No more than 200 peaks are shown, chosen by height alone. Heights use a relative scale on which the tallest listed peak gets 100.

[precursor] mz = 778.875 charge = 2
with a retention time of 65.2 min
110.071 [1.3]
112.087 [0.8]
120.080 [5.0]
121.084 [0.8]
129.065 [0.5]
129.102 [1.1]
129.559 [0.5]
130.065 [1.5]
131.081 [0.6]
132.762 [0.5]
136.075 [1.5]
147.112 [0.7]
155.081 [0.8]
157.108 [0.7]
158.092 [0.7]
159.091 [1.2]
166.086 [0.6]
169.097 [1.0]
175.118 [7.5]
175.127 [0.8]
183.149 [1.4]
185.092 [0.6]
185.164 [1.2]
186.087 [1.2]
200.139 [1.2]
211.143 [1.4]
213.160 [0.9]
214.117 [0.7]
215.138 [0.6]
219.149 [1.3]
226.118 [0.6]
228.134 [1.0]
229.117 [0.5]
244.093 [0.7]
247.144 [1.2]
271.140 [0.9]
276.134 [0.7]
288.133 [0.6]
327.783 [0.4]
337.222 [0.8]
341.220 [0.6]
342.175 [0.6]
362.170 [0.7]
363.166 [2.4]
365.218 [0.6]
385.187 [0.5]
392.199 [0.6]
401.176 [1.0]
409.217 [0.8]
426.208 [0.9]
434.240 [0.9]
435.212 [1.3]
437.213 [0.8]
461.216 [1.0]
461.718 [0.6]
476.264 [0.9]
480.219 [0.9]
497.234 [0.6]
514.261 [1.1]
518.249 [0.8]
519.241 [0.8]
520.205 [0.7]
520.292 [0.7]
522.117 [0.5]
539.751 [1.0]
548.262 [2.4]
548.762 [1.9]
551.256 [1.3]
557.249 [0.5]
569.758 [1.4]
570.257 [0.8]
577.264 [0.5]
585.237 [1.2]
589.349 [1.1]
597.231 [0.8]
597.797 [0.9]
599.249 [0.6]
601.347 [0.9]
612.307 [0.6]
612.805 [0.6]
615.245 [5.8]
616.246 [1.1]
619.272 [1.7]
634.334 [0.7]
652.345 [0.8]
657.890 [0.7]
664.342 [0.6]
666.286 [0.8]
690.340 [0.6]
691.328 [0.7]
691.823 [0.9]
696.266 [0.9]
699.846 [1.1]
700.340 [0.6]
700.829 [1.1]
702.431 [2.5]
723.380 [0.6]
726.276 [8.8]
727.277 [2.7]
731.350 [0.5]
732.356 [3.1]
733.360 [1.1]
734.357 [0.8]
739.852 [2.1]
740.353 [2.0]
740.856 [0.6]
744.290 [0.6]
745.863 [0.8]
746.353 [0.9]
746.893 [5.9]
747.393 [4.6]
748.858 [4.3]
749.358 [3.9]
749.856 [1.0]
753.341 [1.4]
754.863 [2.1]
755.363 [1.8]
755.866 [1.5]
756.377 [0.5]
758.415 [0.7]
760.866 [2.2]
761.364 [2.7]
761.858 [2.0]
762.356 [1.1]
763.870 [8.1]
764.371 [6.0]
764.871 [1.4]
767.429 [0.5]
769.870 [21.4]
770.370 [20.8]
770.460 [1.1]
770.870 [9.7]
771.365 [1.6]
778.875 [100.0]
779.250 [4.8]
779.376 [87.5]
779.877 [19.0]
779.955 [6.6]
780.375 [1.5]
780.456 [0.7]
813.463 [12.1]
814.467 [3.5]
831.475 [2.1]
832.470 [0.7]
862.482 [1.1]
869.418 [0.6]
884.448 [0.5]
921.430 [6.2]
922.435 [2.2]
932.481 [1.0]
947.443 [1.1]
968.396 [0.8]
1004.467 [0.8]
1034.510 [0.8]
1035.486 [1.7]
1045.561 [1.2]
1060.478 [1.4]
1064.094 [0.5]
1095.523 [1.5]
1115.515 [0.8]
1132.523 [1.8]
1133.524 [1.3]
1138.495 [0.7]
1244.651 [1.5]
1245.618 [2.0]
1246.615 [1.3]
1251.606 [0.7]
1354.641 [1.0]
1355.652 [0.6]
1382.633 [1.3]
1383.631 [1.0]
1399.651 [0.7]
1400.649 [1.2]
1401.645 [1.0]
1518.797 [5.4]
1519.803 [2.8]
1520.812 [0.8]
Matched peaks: immonium R-NH3 at 112.087, immonium F at 120.080, immonium F isotope at 121.084, a2+ at 131.081, y1-H2O+ at 157.108, y1-NH3+ at 158.092, y1+ at 175.118, internal AFG at 276.134, b3-H2O+ at 288.133, b4+ at 363.166, y4+ at 476.264, y9-NH3++ at 539.751, y9++ at 548.262, y9++ isotope at 548.762, y5+ at 589.349, y10++ at 597.797, y12-NH3++ at 691.328, y12++ at 699.846, y6+ at 702.431, b7+ at 726.276, b7+ isotope at 727.277, precursor-H2O++ at 769.870, precursor-H2O++ isotope at 770.370, precursor-H2O++ 2nd isotope at 770.870, precursor-H2O++ 3rd isotope at 771.365, precursor++ at 778.875, precursor++ isotope at 779.376, precursor++ 2nd isotope at 779.877, precursor++ 3rd isotope at 780.375, y7-H2O+ at 813.463, y7-H2O+ isotope at 814.467, y7+ at 831.475, b9+ at 968.396, y9+ at 1095.523, a13+ at 1354.641, a13+ isotope at 1355.652, b13+ at 1382.633, b13+ isotope at 1383.631
Best hit: SAFGVPEEIIGLMR with a calcium ion in place of two protons (+37.947 Da); the site is not settled
Reliability: 90%

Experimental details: Cleavage enzyme: trypsin. Recorded with HCD fragmentation (instrument: Orbitrap Exploris 480).